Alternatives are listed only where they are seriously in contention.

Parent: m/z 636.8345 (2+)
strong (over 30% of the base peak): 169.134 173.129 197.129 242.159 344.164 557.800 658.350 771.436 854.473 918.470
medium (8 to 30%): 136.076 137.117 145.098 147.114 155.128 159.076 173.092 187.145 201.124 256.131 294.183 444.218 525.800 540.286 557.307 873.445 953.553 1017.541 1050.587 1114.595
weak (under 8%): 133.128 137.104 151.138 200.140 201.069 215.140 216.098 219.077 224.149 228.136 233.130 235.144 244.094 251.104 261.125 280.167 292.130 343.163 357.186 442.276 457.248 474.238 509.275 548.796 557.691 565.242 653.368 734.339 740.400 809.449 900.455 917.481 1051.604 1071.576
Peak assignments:
155.128: y1+
242.159: y2+
357.186: y3+
444.218: y4+
557.307: y5+
658.350: y6+
771.436: y7+
918.470: y8+
1017.541: y9+
509.275: y9++
1114.595: y10+
557.800: y10++
159.076: b2+
256.131: b3+
137.117: y1-H2O+
224.149: y2-H2O+
854.473: y8-CH4SO+
900.455: y8-H2O+
525.800: y10-CH4SO++
548.796: y10-H2O++
228.136: a3+
169.134: int(PV-CO)
173.129: int(LS-CO)
187.145: int(LT-CO)
197.129: int(PV)
201.124: int(LS)
215.140: int(LT)
261.125: int(M[Oxidation]L)
344.164: int(PVM[Oxidation])
457.248: int(PVM[Oxidation]L)
What it could be: {"SAPVM[Oxidation]LTLSDSK[Label:13C(6)15N(2)]": "99%"}
Modified residues: oxidation on M5 and a heavy SILAC label on K12
Calculated monoisotopic mass: 1271.6523 Da
Precursor mass error: +1.7 ppm
Explained intensity: 77%
Bond coverage: 10 of 11
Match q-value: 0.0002
Protein match: Retinoblastoma-binding protein 5 (RBBP5, Q15291)
Measured neutral mass: 1271.654 Da
Order not shown by the fragments: S1-A2

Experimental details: The sample was sourced from Homo sapiens. The study asks how cells tolerate RNA damage caused by the chemotherapeutic nucleoside analogue azacytidine, and identifies RNF25 as a resistance factor and GCN1/GCN2 as mediators of the integrated stress response. Triple-SILAC-labelled HAP1 cells of different genotypes (control AAVS, RNF25, GCN1 or GCN2 knockout) were treated with cytidine or azacytidine for 4 hours. Labels were pooled, and ubiquitylome (diGly) and phosphoproteome enrichments were analysed. SILAC HAP1 lysates (RIPA, 500 mM NaCl, sonication) pooled 1:1:1, acetone precipitated, trypsin digested; diGly antibody or TiO2 enrichment, SCX fractionation, StageTips; nanoLC C18 55 cm, DDA top15 HCD on Orbitrap. Sample details: strain: HAP1; material: cells; dose: 5 µM; time: 4 hours; extract: diGly (ubiquitin remnant) peptide enrichment. The peptides result from digestion with trypsin. These are HCD spectra acquired on Q Exactive Plus.